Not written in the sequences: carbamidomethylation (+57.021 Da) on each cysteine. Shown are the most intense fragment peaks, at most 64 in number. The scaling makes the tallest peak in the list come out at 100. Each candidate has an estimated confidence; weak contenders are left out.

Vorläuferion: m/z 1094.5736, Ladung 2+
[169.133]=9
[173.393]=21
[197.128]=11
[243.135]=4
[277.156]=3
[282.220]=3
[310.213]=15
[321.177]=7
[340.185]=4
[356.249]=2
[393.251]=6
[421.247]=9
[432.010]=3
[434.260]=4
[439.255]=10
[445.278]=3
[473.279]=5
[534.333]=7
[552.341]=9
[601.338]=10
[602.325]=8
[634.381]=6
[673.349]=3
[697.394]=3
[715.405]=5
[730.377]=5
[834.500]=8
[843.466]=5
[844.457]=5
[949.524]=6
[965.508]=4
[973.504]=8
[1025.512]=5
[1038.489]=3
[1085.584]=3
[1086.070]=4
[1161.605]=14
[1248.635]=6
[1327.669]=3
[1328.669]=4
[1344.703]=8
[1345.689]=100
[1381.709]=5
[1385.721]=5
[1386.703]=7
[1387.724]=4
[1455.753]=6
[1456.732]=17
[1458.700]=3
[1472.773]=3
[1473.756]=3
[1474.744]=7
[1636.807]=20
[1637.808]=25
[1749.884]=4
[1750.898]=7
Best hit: Q(deam)LPVIYQPSPDN(deam)SISLISSK, probability 99%
Theoretical neutral mass: 2187.1311 Da | Error: +0.7 ppm | Intensity explained: 77% | Bond coverage: 13 of 19 | From protein: Periplasmic oligopeptide-binding protein (oppA, A0A0D8FXN5) | Location: 586-605 | Measured neutral mass: 2187.133 Da | Order not fixed by the main ion series: Q1-L2, P10-D11, S13-I14, S15-L16, S18-K20
Fragment annotation:
y3 +SSK 321.18
y4 +I 434.26
y6 +SL 634.38
y8 +SI 834.50
y9 +N(deam) 949.52
y11 +PD 1161.61
y12 +S 1248.64
y13 +P 1345.69
y13(2+) 673.35
y14 +Q 1473.76
y15 +Y 1636.81
y16 +I 1749.88
y18(2+) +PV 973.50
b2 +Q(deam)L 243.14
b3 +P 340.19
b4 +V 439.26
b5 +I 552.34
b6 +Y 715.41
b7 +Q 843.47
y13-H2O 1327.67
y13-NH3 1328.67
y14-H2O 1455.75
y14-NH3 1456.73
b4-H2O 421.25
b5-H2O 534.33
b6-H2O 697.39
prec-H2O(2+) 1085.58
prec-NH3(2+) 1086.07
int(PV-CO) 169.13
int(PV) 197.13
int(IY) 277.16
int(LPV) 310.21
int(PVIY) 473.28
int(PVIYQ) 601.34
y15+i 1637.81
y16+i 1750.90

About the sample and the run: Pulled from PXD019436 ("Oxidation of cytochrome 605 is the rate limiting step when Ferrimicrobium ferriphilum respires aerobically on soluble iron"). Biological source: Ferrimicrobium acidiphilum DSM 19497. Sample details: run type: fraction series; strain: DSM 19497; material: cells; fraction: basic reverse phase fraction 11. The proteins underwent trypsin digestion. The instrument was Orbitrap Fusion, and the fragmentation method was HCD.